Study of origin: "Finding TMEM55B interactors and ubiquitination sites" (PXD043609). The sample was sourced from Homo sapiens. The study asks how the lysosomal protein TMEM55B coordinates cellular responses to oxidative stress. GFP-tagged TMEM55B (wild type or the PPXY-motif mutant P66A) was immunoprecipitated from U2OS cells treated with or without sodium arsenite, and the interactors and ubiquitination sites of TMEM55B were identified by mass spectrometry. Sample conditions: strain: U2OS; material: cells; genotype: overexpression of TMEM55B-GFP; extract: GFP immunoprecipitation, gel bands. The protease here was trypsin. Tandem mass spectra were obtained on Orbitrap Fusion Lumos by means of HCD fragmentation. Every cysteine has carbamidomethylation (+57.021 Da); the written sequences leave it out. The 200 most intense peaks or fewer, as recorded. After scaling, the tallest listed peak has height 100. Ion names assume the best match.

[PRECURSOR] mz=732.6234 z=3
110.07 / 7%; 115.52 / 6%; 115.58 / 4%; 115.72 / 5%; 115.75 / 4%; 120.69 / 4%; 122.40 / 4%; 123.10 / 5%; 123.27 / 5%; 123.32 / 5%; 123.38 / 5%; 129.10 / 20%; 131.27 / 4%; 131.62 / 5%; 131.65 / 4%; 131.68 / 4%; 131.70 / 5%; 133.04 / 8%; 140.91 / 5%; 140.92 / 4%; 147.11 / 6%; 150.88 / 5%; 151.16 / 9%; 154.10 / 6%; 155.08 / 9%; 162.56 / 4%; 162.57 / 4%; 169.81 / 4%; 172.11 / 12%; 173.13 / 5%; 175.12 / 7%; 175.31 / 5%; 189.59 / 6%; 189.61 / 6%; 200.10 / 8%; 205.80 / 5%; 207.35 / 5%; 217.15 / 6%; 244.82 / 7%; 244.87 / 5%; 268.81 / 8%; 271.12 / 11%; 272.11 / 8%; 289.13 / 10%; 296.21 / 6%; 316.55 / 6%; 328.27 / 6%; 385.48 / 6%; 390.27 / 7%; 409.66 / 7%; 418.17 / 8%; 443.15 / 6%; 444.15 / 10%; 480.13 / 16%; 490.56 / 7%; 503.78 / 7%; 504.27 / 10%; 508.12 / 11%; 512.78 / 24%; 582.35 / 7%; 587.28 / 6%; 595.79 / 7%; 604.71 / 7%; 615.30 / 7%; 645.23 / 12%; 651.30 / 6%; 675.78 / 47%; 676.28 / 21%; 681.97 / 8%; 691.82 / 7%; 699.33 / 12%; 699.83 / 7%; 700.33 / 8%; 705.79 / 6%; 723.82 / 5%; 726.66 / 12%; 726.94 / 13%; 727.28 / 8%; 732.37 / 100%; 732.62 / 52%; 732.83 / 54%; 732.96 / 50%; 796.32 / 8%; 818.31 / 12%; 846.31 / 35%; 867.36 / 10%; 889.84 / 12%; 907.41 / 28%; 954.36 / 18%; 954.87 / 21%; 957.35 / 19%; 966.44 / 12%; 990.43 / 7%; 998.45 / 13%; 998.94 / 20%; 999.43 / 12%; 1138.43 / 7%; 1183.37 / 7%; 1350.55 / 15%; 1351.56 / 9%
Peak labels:
y1 147.11
y7 907.41
y11 1350.55
y11^2 675.78
y14^2 889.84
y15^2 954.36
b2 289.13
b3 418.17
b6 846.31
b10^2 645.23
y1-H2O 129.10
b2-H2O 271.12
b2-NH3 272.11
a1 133.04
a6 818.31
parent-NH3^3 726.94
parent^3 732.62
internal-PGEC 444.15
imm. H 110.07
y11^2 13C 676.28
parent-NH3^3 13C 727.28
parent^3 13C 732.96
y15^2 13C 954.87
y11 13C 1351.56
Putative IDs:
1) CKEMCHPGECPFNCNQK - 0.90
Modified residues: only the fixed ones | Molecular formula: C87H134N28O29S5 | Calculated mass: 2194.8475 Da | Error: +0.4 ppm | Explained intensity: 39% | Backbone bonds with an ion: 5 of 16